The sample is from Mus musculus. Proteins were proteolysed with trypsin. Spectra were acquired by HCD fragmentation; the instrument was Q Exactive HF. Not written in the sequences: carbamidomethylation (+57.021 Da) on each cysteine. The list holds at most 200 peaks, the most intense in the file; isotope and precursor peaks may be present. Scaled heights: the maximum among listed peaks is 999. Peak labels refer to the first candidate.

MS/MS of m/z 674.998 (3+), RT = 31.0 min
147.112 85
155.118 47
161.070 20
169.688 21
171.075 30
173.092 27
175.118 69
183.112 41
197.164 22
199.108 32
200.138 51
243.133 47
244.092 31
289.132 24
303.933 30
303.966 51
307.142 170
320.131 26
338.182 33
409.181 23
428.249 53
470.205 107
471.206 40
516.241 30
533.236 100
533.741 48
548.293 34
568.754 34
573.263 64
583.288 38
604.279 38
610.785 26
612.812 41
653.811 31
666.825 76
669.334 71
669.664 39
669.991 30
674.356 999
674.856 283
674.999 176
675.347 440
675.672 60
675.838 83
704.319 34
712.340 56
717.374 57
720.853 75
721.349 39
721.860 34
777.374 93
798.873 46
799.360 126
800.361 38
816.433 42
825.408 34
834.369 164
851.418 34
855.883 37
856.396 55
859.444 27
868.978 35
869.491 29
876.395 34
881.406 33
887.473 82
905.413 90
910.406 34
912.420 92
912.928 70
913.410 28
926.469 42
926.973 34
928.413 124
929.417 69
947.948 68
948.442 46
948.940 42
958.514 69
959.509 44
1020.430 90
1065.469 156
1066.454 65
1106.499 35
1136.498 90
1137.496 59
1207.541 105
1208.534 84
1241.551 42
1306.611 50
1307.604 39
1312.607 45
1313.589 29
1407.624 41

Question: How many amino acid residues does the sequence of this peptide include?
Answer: The peptide has 18 residues.

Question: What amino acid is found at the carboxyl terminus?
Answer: K, lysine.

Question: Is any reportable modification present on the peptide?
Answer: No, nothing to report.

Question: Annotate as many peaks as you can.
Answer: {"147.11": "y1", "307.14": "y2", "470.21": "y3", "583.29": "y4", "712.34": "y5", "799.36": "y6", "928.41": "y7", "1065.47": "y8", "533.24": "y8^2", "1136.50": "y9", "568.75": "y9^2", "1207.54": "y10", "604.28": "y10^2", "1306.61": "y11", "653.81": "y11^2", "704.32": "y12^2", "855.88": "y15^2", "912.42": "y16^2", "947.95": "y17^2", "200.14": "b2", "428.25": "b4", "717.37": "b7", "816.43": "b8", "887.47": "b9", "958.51": "b10", "548.29": "b11^2", "612.81": "b12^2", "720.85": "b14^2", "289.13": "y2-18", "910.41": "y7-18", "183.11": "b2-17", "669.33": "precursor-17^3", "675.00": "precursor^3", "243.13": "internal EI", "409.18": "internal AAHE", "471.21": "y3 13C", "533.74": "y8^2 13C", "669.66": "precursor-17^3 13C", "721.35": "b14^2 13C", "800.36": "y6 13C", "912.93": "y16^2 13C", "929.42": "y7 13C", "948.44": "y17^2 13C", "948.94": "y17^2 13C2", "959.51": "b10 13C", "1137.50": "y9 13C", "1208.53": "y10 13C", "1307.60": "y11 13C"}

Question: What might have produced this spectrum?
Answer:
#1 KALDSTTVAAHESEIYCK - 99%
Likely co-fragmented peptide: DSQDAGGFGPEDR, charge 2, m/z 675.78; its peaks: y1 175.12, y4 516.24, y5 573.26, y8 834.37, y9 905.41, y10 1020.43